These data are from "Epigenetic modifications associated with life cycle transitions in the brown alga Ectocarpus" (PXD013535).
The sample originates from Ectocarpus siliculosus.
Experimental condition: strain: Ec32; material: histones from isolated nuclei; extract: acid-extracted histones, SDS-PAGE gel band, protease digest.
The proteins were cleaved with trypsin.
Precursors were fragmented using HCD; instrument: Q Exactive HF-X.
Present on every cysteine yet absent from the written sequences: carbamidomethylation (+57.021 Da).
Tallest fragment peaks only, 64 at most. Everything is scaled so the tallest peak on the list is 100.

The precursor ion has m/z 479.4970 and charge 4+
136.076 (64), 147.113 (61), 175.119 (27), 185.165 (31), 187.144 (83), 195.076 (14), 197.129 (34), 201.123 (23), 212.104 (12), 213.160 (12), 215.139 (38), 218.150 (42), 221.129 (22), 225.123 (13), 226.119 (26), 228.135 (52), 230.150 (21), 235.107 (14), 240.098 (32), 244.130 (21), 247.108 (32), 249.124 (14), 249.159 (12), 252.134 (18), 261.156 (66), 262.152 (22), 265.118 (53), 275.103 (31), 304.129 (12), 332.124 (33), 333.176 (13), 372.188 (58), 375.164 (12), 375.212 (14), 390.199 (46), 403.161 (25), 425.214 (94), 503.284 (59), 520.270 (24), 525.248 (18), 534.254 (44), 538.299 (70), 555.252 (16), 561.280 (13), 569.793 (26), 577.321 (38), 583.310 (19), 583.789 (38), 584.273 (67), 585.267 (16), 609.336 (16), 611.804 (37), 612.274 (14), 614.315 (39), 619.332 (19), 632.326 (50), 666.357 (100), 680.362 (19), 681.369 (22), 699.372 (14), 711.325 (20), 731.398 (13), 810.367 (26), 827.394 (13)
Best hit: EQTKDPEKEVVEIENK - 0.90
Elemental formula: C81H135N21O32; Calculated monoisotopic mass: 1913.9582 Da; Mass error: +0.4 ppm; Bond coverage: 7 of 15; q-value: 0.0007; Residues the ladder does not order: E1-K4, D5-V10
What each peak is:
147.113,y1
261.156,y2
390.199,y3
503.284,y4
632.326,y5
731.398,y6
244.130,b4^2
372.188,y3-H2O
614.315,y5-H2O
240.098,b2-H2O
584.273,b5-H2O
810.367,b7-H2O
534.254,b9-H2O^2
583.789,b10-H2O^2
583.310,int. PEKEV